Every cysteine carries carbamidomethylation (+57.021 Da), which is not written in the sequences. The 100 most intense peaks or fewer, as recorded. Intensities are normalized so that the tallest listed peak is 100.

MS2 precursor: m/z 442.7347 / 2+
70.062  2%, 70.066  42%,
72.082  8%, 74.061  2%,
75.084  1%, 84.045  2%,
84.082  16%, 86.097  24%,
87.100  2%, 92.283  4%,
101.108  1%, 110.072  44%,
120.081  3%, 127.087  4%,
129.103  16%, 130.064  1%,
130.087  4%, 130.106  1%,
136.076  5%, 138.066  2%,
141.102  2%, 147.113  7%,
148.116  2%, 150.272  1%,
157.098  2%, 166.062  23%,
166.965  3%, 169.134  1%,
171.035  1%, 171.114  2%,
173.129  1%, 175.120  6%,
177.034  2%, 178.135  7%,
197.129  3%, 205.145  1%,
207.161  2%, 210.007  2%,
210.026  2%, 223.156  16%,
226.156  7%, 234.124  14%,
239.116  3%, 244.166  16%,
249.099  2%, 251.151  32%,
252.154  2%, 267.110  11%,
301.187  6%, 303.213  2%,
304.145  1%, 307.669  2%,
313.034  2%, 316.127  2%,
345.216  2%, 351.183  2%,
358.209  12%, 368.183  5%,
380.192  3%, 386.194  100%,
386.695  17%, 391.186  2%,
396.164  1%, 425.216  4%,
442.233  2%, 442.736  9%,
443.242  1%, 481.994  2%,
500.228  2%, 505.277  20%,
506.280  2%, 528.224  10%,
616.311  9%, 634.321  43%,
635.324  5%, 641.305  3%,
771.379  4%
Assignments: y7(2+) at 386.194, immonium H at 110.072, y6 at 634.321, immonium P at 70.066, b2 at 251.151, immonium L/I at 86.097, y5 at 505.277, y7(2+) iso1 at 386.695, y2 at 244.166, y1-18 at 129.103, immonium K-17 at 84.082, a2 at 223.156, y4 at 358.209, int HE at 267.110, y6-18 at 616.311, precursor(2+) at 442.736, y1 at 147.113, y2-18 at 226.156, y3 at 301.187, y6 iso1 at 635.324, y1-17 at 130.087, y7 at 771.379, b6 at 641.305, int HE-28 at 239.116, immonium F at 120.081, b3 at 380.192, y5 iso1 at 506.280, b2 iso1 at 252.154, int HE-18 at 249.099, immonium E-18 at 84.045, y1 iso1 at 148.116, immonium L/I iso1 at 87.100, y1-18 iso1 at 130.106, precursor(2+) iso1 at 443.242, immonium K at 101.108
Likeliest peptide: LHEFGGPK
Estimated confidence: secure, 99%
Modified residues: none; Theoretical neutral mass: 883.4552 Da; Error: -0.4 ppm; Explained intensity: 77%; Cleavages seen: 7 of 7; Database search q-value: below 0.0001; Precursor neutral mass: 883.455 Da; Order not shown by the fragments: none

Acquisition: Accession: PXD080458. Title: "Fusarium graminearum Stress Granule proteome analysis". Sample species: Fusarium graminearum. Recorded for this sample: extract: stress granule-enriched fraction. Protease used: trypsin. Data were collected on Q Exactive.